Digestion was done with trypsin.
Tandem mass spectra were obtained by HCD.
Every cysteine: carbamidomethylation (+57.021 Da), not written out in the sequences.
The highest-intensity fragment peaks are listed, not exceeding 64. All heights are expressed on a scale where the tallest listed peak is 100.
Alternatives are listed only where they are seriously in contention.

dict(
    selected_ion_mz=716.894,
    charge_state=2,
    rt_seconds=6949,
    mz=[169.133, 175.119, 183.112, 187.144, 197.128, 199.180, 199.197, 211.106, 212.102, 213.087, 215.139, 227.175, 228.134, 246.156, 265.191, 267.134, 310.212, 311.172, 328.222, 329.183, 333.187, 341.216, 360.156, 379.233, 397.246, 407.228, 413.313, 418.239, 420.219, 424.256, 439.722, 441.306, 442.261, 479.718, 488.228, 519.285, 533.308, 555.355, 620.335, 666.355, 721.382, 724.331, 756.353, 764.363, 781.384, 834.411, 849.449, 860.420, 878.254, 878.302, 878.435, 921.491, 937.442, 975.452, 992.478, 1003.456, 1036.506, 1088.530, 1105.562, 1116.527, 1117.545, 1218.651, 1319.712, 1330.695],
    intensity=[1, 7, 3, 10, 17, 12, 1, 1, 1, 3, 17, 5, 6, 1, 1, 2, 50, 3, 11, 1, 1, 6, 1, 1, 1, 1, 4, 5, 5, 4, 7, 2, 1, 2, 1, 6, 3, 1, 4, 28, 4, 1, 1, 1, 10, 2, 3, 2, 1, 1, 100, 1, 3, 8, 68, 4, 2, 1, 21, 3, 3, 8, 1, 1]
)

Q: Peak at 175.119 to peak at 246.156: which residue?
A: The spacing comes out at 71.037. That corresponds to alanine (A), residue mass 71.037.

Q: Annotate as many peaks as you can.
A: y1 (175.119); a2 (187.144); b2-H2O (197.128); internal LI-CO (199.180); internal NP (212.102); internal PD (213.087); b2 (215.139); internal LI (227.175); internal IN (228.134); y2 (246.156); b3-H2O (310.212); b3 (328.222); internal LIN (341.216); internal PDF (360.156); a4 (413.313); y4 (418.239); y8++ (439.722); b4 (441.306); y9-NH3++ (488.228); y5 (519.285); b5 (555.355); y6 (666.355); y7-NH3 (764.363); y7 (781.384); y8-H2O (860.420); y8 (878.435); y9-NH3 (975.452); y9 (992.478); y10-NH3 (1088.530); y10 (1105.562); y11 (1218.651)

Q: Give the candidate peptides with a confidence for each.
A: LTLINPDFTTAAR (almost certain)